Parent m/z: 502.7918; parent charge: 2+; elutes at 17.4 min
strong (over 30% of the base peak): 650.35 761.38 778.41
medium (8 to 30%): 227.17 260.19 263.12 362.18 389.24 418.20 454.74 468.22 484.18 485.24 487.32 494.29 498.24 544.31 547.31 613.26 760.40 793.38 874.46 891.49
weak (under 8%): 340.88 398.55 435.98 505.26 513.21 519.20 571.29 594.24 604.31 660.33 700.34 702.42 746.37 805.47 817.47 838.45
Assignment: LLQFNELK
Assignment confidence: very strong, 99%
Also possible: none in contention
Modifications: none | Chemical formula: C47H77N11O13 | Precursor mass error: -1.2 ppm | Matched intensity: 59% | Bond coverage: 5 of 7 | Observed mass: 1003.569 Da | Stretches of unproven order: F4-N5, L7-K8
Peak identities:
y5: 650.35
y6: 778.41
y6-17: 761.38
y7: 891.49
y6-18: 760.40
y2: 260.19
y3: 389.24
b2: 227.17
precursor-17^2: 494.29
y7-17: 874.46

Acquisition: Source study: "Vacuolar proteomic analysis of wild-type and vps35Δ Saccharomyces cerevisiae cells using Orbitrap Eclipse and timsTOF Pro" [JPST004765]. The biological source of the sample is Saccharomyces cerevisiae. Label-free proteomics of vacuoles isolated from wild-type and vps35Δ (retromer-deficient) Saccharomyces cerevisiae BY4741 cells harvested at stationary phase. The aim is to identify retromer cargoes that accumulate on vacuoles when retromer fails and that promote vacuolar membrane curvature linked to lipid droplet degradation. Sample details: strain: BY4741; material: isolated vacuoles; genotype: wild type; time: stationary phase. The digesting enzyme was trypsin.